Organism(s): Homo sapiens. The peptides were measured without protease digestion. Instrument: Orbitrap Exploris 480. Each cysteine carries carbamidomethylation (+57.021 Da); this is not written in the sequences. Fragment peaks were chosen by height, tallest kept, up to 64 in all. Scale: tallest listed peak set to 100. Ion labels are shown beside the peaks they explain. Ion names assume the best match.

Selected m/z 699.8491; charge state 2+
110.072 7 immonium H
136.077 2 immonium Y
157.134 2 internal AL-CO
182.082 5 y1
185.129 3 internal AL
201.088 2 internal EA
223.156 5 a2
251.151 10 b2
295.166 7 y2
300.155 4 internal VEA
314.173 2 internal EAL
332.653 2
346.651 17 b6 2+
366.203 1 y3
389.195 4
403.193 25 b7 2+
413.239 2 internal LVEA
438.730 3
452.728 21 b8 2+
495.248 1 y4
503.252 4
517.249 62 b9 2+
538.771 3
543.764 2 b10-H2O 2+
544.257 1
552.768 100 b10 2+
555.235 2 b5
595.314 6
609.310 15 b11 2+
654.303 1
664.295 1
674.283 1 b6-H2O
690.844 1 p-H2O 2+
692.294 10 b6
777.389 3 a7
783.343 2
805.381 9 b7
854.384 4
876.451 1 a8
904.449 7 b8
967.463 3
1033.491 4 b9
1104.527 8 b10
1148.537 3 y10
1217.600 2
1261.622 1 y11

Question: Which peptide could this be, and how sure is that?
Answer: HLCGSHLVEALY - near certain